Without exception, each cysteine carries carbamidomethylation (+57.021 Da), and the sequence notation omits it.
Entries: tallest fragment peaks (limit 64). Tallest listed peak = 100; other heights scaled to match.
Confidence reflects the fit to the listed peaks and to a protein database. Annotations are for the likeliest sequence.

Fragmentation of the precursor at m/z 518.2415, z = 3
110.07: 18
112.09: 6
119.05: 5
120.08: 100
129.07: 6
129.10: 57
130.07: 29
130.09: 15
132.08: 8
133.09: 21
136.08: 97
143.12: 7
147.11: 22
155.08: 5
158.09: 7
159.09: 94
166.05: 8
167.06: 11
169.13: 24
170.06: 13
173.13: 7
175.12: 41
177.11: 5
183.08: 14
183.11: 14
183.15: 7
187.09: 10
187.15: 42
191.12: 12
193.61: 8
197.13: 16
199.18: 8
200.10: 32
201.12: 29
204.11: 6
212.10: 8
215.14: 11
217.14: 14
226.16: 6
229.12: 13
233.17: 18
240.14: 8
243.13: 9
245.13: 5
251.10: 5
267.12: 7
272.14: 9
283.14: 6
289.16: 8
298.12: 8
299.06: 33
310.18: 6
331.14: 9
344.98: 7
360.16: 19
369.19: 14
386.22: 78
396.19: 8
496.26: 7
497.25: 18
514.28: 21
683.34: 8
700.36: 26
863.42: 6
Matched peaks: 112.09 [R-NH3 immonium], 136.08 [Y immonium], 158.09 [y1-NH3], 159.09 [W immonium], 175.12 [y1], 183.08 [b2-NH3], 193.61 [y3^2], 200.10 [b2], 201.12 [int LD-CO], 212.10 [int PN], 217.14 [int ML-CO], 229.12 [int LD], 245.13 [int ML], 272.14 [y2-NH3], 289.16 [y2], 331.14 [b3], 360.16 [int MLD], 369.19 [y3-NH3], 386.22 [y3], 496.26 [y4-H2O], 497.25 [y4-NH3], 514.28 [y4], 700.36 [y5], 863.42 [y6]
Match: AQMLDMYWQPNR (secure)
Elemental formula: C68H101N19O19S2; Monoisotopic mass: 1551.6963 Da; Matched intensity: 49%; Protein's organism: Kuenenia stuttgartiensis; Measured neutral mass: 1551.703 Da; Order not shown by the fragments: A1-Q2, L4-M6

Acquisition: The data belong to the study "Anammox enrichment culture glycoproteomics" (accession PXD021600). Organisms in this study: Candidatus Kuenenia stuttgartensis and Candidatus Brocadia sapporoensis. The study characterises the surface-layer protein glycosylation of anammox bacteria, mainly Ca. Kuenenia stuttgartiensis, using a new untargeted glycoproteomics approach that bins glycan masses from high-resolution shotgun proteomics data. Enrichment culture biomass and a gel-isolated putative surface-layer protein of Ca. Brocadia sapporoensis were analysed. Sample conditions: material: enrichment culture biomass. Proteins were proteolysed with trypsin. Mass spectrometer Q Exactive, fragmentation HCD.